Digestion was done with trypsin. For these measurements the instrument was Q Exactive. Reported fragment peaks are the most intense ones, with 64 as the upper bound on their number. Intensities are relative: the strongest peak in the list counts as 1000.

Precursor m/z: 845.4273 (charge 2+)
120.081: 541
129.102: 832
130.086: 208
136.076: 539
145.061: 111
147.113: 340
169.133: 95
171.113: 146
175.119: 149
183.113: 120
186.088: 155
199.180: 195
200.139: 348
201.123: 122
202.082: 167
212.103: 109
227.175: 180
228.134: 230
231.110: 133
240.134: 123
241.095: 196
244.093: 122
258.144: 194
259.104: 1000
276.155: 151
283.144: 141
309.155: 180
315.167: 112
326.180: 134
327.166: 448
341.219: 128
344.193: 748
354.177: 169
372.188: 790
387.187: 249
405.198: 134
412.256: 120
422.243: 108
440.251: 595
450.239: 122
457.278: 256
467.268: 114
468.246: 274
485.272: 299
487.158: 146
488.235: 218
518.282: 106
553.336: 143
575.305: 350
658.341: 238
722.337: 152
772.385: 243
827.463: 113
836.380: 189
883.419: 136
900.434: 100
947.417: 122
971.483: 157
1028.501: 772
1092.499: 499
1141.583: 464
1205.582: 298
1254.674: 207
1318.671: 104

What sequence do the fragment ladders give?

From precursor m/z 845.4273 and charge 2+, the neutral mass comes to 1688.840 Da.

y ladder from the C-terminus, baseline water + proton = 19.018:
y1 147.113: +128.095 = K
y2 276.155: +129.042 = E
y3 405.198: +129.043 = E
y4 518.282: +113.084 = L/I
y5 575.305: +57.023 = G
y6 722.337: +147.032 = M(+15.99)
y7 836.380: +114.043 = N
y(n) 1092.499: +256.119 = tentatively Q + Q
y(n) 1205.582: +113.083 = L/I
y(n) 1318.671: +113.089 = L/I
The gap from the last y ion to the whole peptide (MH+) is 371.18, which corresponds to a gap of unknown composition

We read the b series from the N-terminus, starting from a proton (1.007):
b2 145.061: +144.054 = a gap, perhaps G + S
b3 259.104: +114.043 = N
b4 372.188: +113.084 = L/I
b5 485.272: +113.084 = L/I

Combined: [144.054]NLLL[256.119]NM(ox)GLEEK. These steps give only the mass of each gap. L stands for leucine or isoleucine, which have the same mass.

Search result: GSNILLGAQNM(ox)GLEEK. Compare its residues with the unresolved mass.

144.054: GS, 144.053 by calculation
256.119: GAQ, 256.117 by calculation
Whole peptide: calculated 1688.840 Da, measured 1688.840.

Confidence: 99%
Labelled peaks: {"147.113": "y1", "276.155": "y2", "405.198": "y3", "518.282": "y4", "575.305": "y5", "722.337": "y6", "836.380": "y7", "1092.499": "y10", "1205.582": "y11", "1318.671": "y12", "145.061": "b2", "259.104": "b3", "372.188": "b4", "485.272": "b5", "129.102": "y1-H2O", "130.086": "y1-NH3", "258.144": "y2-H2O", "387.187": "y3-H2O", "658.341": "y6-CH4SO", "772.385": "y7-CH4SO", "947.417": "y8-NH3", "971.483": "y9-CH4SO", "1028.501": "y10-CH4SO", "1141.583": "y11-CH4SO", "1254.674": "y12-CH4SO", "241.095": "b3-H2O", "354.177": "b4-H2O", "468.246": "b5-NH3", "231.110": "a3", "344.193": "a4", "457.278": "a5", "315.167": "internal-SNI", "341.219": "internal-NIL"}